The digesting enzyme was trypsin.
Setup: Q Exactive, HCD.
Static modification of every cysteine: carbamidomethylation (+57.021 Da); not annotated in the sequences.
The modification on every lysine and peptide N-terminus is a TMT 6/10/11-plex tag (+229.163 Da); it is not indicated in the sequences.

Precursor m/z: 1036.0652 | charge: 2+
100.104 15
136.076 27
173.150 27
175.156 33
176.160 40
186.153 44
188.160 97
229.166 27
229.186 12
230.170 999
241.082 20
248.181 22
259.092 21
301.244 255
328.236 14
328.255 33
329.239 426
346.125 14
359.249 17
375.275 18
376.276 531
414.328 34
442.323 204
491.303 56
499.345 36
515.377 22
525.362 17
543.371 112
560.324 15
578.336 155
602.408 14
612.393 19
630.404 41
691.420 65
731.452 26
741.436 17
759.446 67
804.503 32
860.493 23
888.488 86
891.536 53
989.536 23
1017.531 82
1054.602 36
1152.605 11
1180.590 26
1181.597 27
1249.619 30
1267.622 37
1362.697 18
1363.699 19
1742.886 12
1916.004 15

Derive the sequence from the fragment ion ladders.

Neutral mass 2070.116 Da (precursor m/z 1036.0652, 2+).

y series read C-terminus first; origin at water plus a proton (19.018):
y1 376.276: +357.258 = K(+229.16)
y2 491.303: +115.027 = D
y3 578.336: +87.033 = S
y4 691.420: +113.084 = L/I
y5 804.503: +113.083 = L/I
y6 891.536: +87.033 = S
y7 1054.602: +163.066 = Y
y 1742.886: +688.284 = an unresolved gap
MH+ - last y ion: 328.24 = V with the terminal +229.16

b ions: N-terminus first, starting mass one proton (1.007):
b1 329.239: +328.232 = V with the terminal +229.16
b2 442.323: +113.084 = L/I
b3 543.371: +101.048 = T
b4 630.404: +87.033 = S
b5 759.446: +129.042 = E
b6 888.488: +129.042 = E
b7 1017.531: +129.043 = E
b8 1180.590: +163.059 = Y
b9 1267.622: +87.032 = S

VLTSEEEYSLLSDK is the matched peptide, and its calculated mass is 2070.114 Da. Note that the steps do not separate L from I.

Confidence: confident
Peak labels: 376.276 -> y1 +K; 491.303 -> y2 +D; 578.336 -> y3 +S; 691.420 -> y4 +L; 804.503 -> y5 +L; 891.536 -> y6 +S; 1054.602 -> y7 +Y; 1742.886 -> y13; 329.239 -> b1 +V; 442.323 -> b2 +L; 543.371 -> b3 +T; 630.404 -> b4 +S; 759.446 -> b5 +E; 888.488 -> b6 +E; 1017.531 -> b7 +E; 1180.590 -> b8 +Y; 1267.622 -> b9 +S; 359.249 -> y1-17; 560.324 -> y3-18; 525.362 -> b3-18; 612.393 -> b4-18; 741.436 -> b5-18; 1249.619 -> b9-18; 1362.697 -> b10-18; 301.244 -> a1; 414.328 -> a2; 515.377 -> a3; 602.408 -> a4; 731.452 -> a5; 860.493 -> a6; 989.536 -> a7; 1152.605 -> a8; 241.082 -> internal EE-18; 259.092 -> internal EE; 346.125 -> internal SEE; 136.076 -> Imm-Y; 230.170 -> cleaved tag; 1181.597 -> b8 isotope; 1363.699 -> b10-18 isotope